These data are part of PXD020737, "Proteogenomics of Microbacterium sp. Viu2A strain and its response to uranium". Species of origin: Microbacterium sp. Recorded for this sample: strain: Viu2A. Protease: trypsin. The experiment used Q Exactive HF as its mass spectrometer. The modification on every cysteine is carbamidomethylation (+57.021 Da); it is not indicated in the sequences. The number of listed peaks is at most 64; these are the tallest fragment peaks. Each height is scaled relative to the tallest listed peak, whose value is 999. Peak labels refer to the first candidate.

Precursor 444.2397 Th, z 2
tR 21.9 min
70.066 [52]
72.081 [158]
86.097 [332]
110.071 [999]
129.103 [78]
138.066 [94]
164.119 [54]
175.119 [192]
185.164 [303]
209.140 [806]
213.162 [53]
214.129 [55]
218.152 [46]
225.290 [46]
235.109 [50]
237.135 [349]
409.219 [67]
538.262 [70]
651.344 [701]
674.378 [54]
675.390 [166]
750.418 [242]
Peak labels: 175.119 -> y1 +R, 409.219 -> y3 +AY, 538.262 -> y4 +E, 651.344 -> y5 +I, 750.418 -> y6 +V, 237.135 -> b2 +HV, 209.140 -> a2, 185.164 -> int VI-CO, 213.162 -> int VI, 235.109 -> int AY, 72.081 -> imm V, 86.097 -> imm L/I, 110.071 -> imm H
Best hit: HVIEAYR, 99%
Mods: none; Molecular formula: C40H62N12O11; Share of listed intensity explained: 87%; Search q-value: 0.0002; Neutral mass: 886.465 Da; Stretches of unproven order: A5-Y6